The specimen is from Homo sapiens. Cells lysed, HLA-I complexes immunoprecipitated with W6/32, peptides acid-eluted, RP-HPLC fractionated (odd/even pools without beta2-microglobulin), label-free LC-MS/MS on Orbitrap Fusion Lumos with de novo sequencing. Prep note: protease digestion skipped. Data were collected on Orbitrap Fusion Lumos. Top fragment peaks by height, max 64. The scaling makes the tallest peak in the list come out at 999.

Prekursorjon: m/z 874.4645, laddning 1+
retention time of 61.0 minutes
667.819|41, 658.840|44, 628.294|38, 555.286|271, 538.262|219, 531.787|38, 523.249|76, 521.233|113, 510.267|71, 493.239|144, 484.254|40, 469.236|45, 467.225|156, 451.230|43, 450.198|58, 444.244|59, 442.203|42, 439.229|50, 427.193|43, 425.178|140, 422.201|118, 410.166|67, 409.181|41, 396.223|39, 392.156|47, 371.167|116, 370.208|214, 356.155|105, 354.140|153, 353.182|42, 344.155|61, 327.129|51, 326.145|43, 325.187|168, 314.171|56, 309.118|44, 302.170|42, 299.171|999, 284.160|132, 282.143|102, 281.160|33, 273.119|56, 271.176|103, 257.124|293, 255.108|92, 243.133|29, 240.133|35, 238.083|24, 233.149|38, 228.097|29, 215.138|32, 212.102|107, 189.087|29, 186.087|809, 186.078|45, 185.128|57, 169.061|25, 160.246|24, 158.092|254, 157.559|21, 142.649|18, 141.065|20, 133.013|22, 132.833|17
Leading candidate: NAIANASTL [99%]
Elemental formula: C36H63N11O14 | Calculated monoisotopic mass: 873.4556 Da | Precursor error: +1.9 ppm | Share of listed intensity explained: 58% | Bond coverage: 6 of 8 | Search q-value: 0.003 | Protein match: U2 small nuclear ribonucleoprotein A' (SNRPA1, P09661) | Protein positions: 206-214 | Taxon: Homo sapiens | Stretches of unproven order: N1-A2, T8-L9
Fragment matches: a2 (158.09) | int AI (185.13) | b2 (186.09) | int ST (189.09) | y2-18 (215.14) | y2 (233.15) | int NAS-18 (255.11) | int ANA (257.12) | a3 (271.18) | int NAS (273.12) | b3 (299.17) | y3-18 (302.17) | int ANAS (344.16) | b4-17 (353.18) | b4 (370.21) | b5-17 (467.23) | b5 (484.25) | b6-17 (538.26) | b6 (555.29)